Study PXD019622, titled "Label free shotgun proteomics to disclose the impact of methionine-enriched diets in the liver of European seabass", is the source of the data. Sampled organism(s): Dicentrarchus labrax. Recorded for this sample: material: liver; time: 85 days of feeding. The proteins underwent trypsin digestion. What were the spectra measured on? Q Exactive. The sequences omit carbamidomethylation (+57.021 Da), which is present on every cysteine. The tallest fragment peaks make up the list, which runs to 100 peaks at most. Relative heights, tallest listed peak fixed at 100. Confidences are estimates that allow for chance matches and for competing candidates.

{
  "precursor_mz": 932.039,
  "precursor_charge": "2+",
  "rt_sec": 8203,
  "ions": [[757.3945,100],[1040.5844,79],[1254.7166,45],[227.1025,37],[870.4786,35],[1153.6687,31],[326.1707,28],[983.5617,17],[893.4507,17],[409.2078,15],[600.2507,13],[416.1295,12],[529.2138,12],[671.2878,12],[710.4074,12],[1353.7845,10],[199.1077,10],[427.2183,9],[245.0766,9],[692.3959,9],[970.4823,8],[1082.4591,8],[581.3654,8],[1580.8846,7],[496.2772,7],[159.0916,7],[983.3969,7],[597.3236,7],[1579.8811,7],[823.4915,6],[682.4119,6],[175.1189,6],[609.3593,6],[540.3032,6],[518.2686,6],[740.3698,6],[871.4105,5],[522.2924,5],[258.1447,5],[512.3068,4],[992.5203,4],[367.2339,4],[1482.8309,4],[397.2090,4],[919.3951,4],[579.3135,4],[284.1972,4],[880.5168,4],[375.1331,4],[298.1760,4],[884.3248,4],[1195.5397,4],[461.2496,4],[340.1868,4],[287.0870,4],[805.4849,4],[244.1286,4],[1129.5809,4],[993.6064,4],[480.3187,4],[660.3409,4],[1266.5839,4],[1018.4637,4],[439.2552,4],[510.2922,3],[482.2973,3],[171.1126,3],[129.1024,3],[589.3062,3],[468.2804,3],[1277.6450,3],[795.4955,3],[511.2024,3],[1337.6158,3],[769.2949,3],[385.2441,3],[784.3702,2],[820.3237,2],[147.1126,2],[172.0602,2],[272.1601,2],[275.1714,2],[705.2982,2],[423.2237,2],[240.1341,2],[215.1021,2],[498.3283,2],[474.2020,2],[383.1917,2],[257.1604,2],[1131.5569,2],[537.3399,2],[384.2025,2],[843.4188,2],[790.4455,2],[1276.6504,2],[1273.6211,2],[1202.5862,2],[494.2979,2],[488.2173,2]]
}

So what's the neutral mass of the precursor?
Result 1862.063 Da; calc: (m/z − 1.00728) × 2.

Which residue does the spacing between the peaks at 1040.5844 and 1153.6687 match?
The gap equals 113.0843 and corresponds to leucine or isoleucine (L/I), which has a residue mass of 113.0841.

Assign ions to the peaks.
757.3945 is y8, 1040.5844 is y11, 1254.7166 is y13, 227.1025 is int PE, 870.4786 is y9, 1153.6687 is y12, 326.1707 is int PEV, 983.5617 is y10, 710.4074 is b7, 1353.7845 is y14, 199.1077 is int PE-CO, 427.2183 is int PEVT, 692.3959 is b7-H2O, 581.3654 is a6, 1580.8846 is y16 M+1, 597.3236 is int PEVTLG, 1579.8811 is y16, 823.4915 is b8, 682.4119 is a7, 175.1189 is y1, 609.3593 is b6, 540.3032 is int PEVTL, 518.2686 is y5, 740.3698 is y8-NH3, 1482.8309 is y15, 397.2090 is int GLPE, 284.1972 is b3, 880.5168 is b9, 461.2496 is y4, 340.1868 is int LPE, 805.4849 is b8-H2O, 993.6064 is b10, 660.3409 is y7, 439.2552 is int LPEV, 510.2922 is b5, 482.2973 is a5, 171.1126 is b2, 589.3062 is y6, 795.4955 is a8, 385.2441 is int TLGL, 272.1601 is int TLG, 240.1341 is int PAA, 790.4455 is y16++

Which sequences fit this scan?
LGLPEVTLGLLPAAGGTQR 99%

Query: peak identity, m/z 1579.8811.
The peak at m/z 1579.8811 is y16: the last 16 residues (PEVTLGLLPAAGGTQR), charge 1+.